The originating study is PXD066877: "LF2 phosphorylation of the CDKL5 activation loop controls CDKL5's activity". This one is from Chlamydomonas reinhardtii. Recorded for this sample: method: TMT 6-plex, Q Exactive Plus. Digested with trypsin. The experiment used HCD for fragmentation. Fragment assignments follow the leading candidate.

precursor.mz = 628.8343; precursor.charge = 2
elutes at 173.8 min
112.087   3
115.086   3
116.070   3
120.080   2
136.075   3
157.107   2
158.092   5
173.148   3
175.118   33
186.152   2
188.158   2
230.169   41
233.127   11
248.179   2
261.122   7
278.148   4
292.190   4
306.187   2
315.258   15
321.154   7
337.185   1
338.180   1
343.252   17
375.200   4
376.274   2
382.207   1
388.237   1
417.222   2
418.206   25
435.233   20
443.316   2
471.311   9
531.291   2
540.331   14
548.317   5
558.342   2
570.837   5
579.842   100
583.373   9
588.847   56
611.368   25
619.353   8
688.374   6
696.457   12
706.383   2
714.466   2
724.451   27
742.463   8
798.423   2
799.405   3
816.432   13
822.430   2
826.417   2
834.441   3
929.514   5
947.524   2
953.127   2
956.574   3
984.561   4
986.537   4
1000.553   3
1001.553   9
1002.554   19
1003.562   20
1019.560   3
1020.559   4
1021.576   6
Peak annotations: 175.118 y(1)+ +R, 338.180 y(2)+ +Y, 435.233 y(3)+ +P, 548.317 y(4)+ +L, 619.353 y(5)+ +A, 343.252 b(1)+ +[TMT6plex]-I, 471.311 b(2)+ +Q, 822.430 b(5)+ +S[Phospho]AL, 157.107 y(1)-H2O+, 158.092 y(1)-NH3+, 321.154 y(2)-NH3+, 417.222 y(3)-H2O+, 418.206 y(3)-NH3+, 531.291 y(4)-NH3+, 688.374 y(6)-H3PO4+, 816.432 y(7)-H3PO4+, 540.331 b(3)-H3PO4+, 611.368 b(4)-H3PO4+, 724.451 b(5)-H3PO4+, 984.561 b(7)-H3PO4+, 315.258 a(1)+, 443.316 a(2)+, 579.842 prec-H3PO4++, 233.127 int PY-CO, 261.122 int PY, 112.087 imm R-NH3, 136.075 imm Y, 230.169 cleaved tag
Leading candidate: [TMT6plex]-IQS[Phospho]ALPYR (very strong)
Intensity explained: 65%
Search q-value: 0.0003
Measured neutral mass: 1255.654 Da
Stretches of unproven order: none